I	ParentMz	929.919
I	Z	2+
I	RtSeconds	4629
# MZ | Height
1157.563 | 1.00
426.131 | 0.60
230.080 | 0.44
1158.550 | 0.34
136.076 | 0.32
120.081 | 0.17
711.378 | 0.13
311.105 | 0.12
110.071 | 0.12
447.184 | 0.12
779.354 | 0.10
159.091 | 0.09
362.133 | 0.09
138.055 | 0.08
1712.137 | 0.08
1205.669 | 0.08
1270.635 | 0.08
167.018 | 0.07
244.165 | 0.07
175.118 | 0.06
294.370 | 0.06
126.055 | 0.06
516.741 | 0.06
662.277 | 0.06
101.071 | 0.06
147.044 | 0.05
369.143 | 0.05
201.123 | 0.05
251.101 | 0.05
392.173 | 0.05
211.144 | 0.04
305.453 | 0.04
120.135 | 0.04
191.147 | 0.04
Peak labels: 120.081 = immonium F, 136.076 = immonium Y, 175.118 = y1, 211.144 = LP internal, 311.105 = b2, 362.133 = b3-CH4SO, 426.131 = b3, 447.184 = PAYD internal, 711.378 = y5, 1157.563 = y9, 1270.635 = y10
Possible peptides:
1. YM(ox)DYLPAYDLEFFR, probability 90%
Chemical formula: C89H119N17O25S | Monoisotopic mass: 1857.8284 Da | Intensity explained: 56%

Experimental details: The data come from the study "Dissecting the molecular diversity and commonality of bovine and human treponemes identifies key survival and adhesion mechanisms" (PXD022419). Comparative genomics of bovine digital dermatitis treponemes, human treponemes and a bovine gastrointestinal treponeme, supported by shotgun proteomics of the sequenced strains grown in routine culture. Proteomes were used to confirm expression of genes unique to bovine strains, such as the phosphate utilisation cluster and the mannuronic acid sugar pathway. Sample details: material: cell pellet. Digestion: trypsin. The measurements were made on Q Exactive.